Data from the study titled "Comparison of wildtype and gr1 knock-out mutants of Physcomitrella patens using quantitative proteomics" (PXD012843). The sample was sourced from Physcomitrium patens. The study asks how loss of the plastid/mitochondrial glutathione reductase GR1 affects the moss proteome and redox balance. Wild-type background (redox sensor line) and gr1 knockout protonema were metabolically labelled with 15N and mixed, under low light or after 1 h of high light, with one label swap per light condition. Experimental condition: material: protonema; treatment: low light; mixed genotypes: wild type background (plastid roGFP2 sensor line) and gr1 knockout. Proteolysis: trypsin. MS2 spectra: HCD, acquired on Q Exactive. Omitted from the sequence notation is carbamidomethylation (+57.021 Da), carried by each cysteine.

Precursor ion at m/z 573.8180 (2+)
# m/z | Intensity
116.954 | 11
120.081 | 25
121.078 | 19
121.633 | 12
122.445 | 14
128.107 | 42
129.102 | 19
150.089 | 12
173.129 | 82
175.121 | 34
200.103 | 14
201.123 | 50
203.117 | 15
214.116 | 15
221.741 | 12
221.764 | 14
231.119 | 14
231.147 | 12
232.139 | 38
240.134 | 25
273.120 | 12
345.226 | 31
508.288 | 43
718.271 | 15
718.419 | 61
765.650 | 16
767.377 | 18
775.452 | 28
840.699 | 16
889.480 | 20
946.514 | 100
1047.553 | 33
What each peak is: 175.121: y1+ +R; 232.139: y2+ +G; 345.226: y3+ +L; 508.288: y4+ +Y; 718.419: y6+ +PI; 775.452: y7+ +G; 889.480: y8+ +N; 946.514: y9+ +G; 1047.553: y10+ +T; 201.123: b2+ +VT; 240.134: b3-H2O+; 173.129: a2+; 273.120: internal TGN
Putative IDs:
- VTGNGPIYLGR, probability 65%
- VTGNGPIYIGR, probability 35%
These differ only by I and L, which have the same mass.